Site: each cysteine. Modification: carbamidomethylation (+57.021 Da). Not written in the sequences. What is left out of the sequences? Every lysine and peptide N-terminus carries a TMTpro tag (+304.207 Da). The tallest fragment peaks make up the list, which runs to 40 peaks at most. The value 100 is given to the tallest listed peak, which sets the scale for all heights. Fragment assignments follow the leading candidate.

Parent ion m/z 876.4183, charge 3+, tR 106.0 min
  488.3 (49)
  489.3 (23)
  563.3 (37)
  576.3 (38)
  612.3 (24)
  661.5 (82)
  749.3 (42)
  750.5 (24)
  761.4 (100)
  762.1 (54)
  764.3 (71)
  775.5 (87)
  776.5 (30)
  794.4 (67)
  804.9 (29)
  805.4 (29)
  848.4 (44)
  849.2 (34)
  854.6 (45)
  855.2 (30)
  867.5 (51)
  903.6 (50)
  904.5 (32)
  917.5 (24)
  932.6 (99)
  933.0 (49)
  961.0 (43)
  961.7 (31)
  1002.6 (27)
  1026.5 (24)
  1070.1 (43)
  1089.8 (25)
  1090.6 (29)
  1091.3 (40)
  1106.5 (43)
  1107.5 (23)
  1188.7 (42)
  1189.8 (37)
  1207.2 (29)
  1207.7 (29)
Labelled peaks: 576.3 = y4, 612.3 = b8²⁺, 761.4 = b11²⁺, 764.3 = y6, 794.4 = b4, 804.9 = y14²⁺, 917.5 = y16²⁺, 932.6 = b14²⁺, 961.0 = b15²⁺, 1002.6 = b6-NH3, 1026.5 = b16²⁺, 1091.3 = b17²⁺, 1106.5 = y9, 1107.5 = y9 iso1
Candidate peptides: {"ESSWPQGFGQLTQLGMEQHY": "90%"}
Modifications: only the fixed ones
Chemical formula: C111[13C]7H172N28[15N]2O36S
Mass error: -4.4 ppm
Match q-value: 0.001
Neutral mass: 2626.233 Da
Termini: one end was not made by the enzyme
Order not shown by the fragments: E1-W4, P5-Q6, G7-F8, G9-L11, T12-L14, Q18-Y20

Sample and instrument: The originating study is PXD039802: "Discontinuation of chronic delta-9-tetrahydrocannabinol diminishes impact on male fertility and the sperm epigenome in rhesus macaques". Sample source (organism): Macaca mulatta. Sample details: run type: fraction series; material: seminal fluid; mixed conditions: pre-THC, moderate THC, heavy THC and post-discontinuation samples plus pooled reference. The protease used was trypsin. For these measurements the instrument was Orbitrap Fusion. Fragment m/z values are accurate only to about 0.5.